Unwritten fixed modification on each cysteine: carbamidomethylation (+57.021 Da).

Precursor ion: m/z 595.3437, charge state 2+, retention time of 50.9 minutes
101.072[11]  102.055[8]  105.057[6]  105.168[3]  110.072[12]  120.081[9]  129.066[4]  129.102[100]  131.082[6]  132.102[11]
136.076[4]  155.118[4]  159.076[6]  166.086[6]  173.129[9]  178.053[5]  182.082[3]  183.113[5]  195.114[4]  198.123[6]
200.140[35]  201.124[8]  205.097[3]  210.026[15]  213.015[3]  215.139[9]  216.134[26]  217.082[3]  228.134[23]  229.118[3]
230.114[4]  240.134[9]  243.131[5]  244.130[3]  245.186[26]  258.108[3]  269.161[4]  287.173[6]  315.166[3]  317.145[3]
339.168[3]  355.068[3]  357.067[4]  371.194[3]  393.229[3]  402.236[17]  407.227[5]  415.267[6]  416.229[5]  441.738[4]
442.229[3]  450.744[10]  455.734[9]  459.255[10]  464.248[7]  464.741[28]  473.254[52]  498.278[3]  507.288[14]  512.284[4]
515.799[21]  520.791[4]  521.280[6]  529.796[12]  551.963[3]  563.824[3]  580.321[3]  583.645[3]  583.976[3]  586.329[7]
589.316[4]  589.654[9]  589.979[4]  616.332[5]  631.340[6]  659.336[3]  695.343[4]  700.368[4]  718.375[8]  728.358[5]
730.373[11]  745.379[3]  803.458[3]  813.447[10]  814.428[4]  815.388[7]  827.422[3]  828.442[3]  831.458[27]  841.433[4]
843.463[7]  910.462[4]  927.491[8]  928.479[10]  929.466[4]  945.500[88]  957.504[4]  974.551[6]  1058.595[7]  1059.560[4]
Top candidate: SKAKTDSINIL, 0.99
Mods: none
Elemental formula: C51H92N14O18
Precursor neutral mass: 1188.673 Da
Specificity: one end was not made by the enzyme
Annotation: 132.102 is y1, 245.186 is y2, 974.551 is y9, 216.134 is b2, 287.173 is b3, 415.267 is b4, 631.340 is b6, 718.375 is b7, 831.458 is b8, 416.229 is b8^2+, 945.500 is b9, 473.254 is b9^2+, 529.796 is b10^2+, 198.123 is b2-18, 269.161 is b3-18, 700.368 is b7-18, 813.447 is b8-18, 814.428 is b8-17, 407.227 is b8-18^2+, 927.491 is b9-18, 928.479 is b9-17, 464.248 is b9-18^2+, 464.741 is b9-17^2+, 520.791 is b10-18^2+, 521.280 is b10-17^2+, 803.458 is a8, 173.129 is SI-28 internal, 183.113 is SI-18 internal, 200.140 is KA internal, 201.124 is SI internal, 217.082 is TD internal, 228.134 is IN internal, 315.166 is SIN internal

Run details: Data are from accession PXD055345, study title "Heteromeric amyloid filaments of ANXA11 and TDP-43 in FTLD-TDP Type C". Derived from Homo sapiens. Protein digestion was performed with chymotrypsin. Acquired on Q Exactive Plus with HCD.